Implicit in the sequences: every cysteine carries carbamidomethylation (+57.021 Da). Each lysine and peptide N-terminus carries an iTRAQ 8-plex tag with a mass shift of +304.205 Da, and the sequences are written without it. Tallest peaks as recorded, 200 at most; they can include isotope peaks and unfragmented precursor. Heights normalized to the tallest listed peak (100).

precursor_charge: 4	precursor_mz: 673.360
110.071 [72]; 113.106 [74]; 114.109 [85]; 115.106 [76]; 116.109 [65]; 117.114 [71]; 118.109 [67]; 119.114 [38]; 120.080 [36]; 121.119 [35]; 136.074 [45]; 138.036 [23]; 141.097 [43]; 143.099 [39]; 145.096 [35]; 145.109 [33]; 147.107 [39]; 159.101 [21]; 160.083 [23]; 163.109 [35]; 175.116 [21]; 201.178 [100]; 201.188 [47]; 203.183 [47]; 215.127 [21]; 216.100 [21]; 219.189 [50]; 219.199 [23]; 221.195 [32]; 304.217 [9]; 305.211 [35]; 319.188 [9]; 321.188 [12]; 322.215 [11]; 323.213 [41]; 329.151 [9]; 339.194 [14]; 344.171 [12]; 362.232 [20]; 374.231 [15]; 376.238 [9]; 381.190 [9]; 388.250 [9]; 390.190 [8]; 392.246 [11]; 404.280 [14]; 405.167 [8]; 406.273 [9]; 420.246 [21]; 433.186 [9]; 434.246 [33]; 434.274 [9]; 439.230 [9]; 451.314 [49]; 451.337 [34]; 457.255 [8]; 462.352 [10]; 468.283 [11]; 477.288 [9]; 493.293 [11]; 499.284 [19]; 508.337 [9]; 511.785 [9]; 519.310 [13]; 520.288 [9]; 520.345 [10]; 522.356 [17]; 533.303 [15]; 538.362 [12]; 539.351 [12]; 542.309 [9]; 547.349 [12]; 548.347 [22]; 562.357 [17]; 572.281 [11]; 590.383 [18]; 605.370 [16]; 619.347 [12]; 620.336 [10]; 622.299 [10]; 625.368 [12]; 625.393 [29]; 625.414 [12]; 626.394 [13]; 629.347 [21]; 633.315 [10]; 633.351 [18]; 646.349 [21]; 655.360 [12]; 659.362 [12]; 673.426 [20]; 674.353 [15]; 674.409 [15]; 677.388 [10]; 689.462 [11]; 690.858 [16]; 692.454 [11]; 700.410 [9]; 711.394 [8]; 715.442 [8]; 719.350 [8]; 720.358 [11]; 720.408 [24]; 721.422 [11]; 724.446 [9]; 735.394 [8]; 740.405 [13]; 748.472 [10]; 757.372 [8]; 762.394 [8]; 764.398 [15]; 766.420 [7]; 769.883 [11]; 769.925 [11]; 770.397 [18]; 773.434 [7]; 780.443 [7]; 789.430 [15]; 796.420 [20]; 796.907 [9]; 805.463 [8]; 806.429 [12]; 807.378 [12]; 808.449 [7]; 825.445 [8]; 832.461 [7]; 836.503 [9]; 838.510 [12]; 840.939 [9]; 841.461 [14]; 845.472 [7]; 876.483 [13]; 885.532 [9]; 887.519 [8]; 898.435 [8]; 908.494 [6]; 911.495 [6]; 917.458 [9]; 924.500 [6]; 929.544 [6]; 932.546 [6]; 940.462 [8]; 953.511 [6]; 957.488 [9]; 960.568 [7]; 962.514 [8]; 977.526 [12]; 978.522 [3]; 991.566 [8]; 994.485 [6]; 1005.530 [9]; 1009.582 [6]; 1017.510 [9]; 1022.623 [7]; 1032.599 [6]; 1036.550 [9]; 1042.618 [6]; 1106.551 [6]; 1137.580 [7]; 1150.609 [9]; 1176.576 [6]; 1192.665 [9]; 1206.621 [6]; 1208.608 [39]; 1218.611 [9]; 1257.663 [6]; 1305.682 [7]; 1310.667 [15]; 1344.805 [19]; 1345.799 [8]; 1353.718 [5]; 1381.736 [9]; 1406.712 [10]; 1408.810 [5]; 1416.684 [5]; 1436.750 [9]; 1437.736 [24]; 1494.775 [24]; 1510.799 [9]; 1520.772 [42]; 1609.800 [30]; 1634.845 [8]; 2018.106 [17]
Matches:
1) EIFRGDADTAGTAAATNVSSK	0.90
Cleavages seen: 14 of 20
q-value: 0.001
Stretches of unproven order: E1-I2, F3-D6, A7-D8, A15-T16
Identified fragments: {"451.31": "y1", "538.36": "y2", "625.39": "y3", "724.45": "y4", "838.51": "y5", "1381.74": "y12", "547.35": "b2", "511.79": "b6²⁺", "1208.61": "b8", "690.86": "b10²⁺", "1437.74": "b11", "769.88": "b12²⁺", "1609.80": "b13", "840.94": "b14²⁺", "520.35": "y2-H2O", "1005.53": "b6-NH3", "1520.77": "b12-H2O", "796.42": "b13-H2O²⁺", "796.91": "b13-NH3²⁺", "305.21": "tag ion", "113.11": "tag reporter", "114.11": "tag reporter", "115.11": "tag reporter", "116.11": "tag reporter", "117.11": "tag reporter", "118.11": "tag reporter", "119.11": "tag reporter", "121.12": "tag reporter", "626.39": "y3+i"}

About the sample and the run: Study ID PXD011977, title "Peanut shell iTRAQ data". This sample is of Arachis hypogaea origin. Sample conditions: run type: fraction series; material: shell; extract: high-pH reversed-phase peptide fraction; itraq channels: mixed treatment conditions. Digestion: trypsin. Measurements were performed with TripleTOF 5600 as the instrument.